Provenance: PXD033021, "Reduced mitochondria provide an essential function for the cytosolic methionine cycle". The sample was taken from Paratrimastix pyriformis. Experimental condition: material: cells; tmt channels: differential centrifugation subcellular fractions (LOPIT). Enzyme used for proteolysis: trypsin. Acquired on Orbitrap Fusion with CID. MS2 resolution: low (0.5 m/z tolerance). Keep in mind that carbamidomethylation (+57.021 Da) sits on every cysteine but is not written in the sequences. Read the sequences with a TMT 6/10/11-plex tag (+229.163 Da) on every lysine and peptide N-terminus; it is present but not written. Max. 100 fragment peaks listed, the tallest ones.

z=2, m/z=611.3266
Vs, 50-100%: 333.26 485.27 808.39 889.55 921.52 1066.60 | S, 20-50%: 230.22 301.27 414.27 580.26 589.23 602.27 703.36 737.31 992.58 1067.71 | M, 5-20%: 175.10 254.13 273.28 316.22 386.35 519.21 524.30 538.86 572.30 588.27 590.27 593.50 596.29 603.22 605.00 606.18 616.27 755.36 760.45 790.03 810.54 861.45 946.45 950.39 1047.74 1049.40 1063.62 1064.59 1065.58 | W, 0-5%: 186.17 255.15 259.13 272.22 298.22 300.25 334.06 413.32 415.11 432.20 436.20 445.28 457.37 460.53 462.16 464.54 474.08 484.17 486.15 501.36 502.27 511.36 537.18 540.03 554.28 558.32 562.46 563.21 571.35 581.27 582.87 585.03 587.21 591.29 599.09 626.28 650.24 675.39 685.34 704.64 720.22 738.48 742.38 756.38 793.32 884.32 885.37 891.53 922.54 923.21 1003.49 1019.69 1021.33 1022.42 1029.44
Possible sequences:
* ALAMSGEGTR: high
Molecular formula: C47[13C]4H89N14[15N]O17S | Calculated monoisotopic mass: 1220.6386 Da | Bond coverage: 9 of 9 | Source protein: Pre-mRNA-splicing factor SYF1 (PAPYR_5977, A0ABQ8ULS6) | Protein's organism: Paratrimastix pyriformis
Annotation: 175.10 -> y1, 259.13 -> y2-NH3, 273.28 -> a1, 301.27 -> b1, 316.22 -> y3-NH3, 333.26 -> y3, 386.35 -> a2, 414.27 -> b2, 415.11 -> b2 M+1, 457.37 -> a3, 462.16 -> y4, 485.27 -> b3, 486.15 -> b3 M+1, 519.21 -> y5, 589.23 -> y6-NH3, 602.27 -> prec-H2O^2, 606.18 -> y6, 616.27 -> b4, 685.34 -> b5-H2O, 703.36 -> b5, 737.31 -> y7, 738.48 -> y7 M+1, 742.38 -> b6-H2O, 760.45 -> b6, 808.39 -> y8, 861.45 -> a7, 889.55 -> b7, 921.52 -> y9, 922.54 -> y9 M+1, 946.45 -> b8, 1029.44 -> b9-H2O, 1047.74 -> b9